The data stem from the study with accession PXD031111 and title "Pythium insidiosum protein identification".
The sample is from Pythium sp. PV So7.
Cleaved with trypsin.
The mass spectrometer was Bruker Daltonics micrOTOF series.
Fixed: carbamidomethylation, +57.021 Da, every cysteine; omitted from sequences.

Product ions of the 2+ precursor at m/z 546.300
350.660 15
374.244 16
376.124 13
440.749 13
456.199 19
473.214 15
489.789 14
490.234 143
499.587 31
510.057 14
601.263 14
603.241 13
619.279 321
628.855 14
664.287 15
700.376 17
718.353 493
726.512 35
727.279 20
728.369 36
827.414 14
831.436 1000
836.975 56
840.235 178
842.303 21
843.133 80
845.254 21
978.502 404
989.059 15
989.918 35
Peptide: none found
Measured neutral mass: 1090.585 Da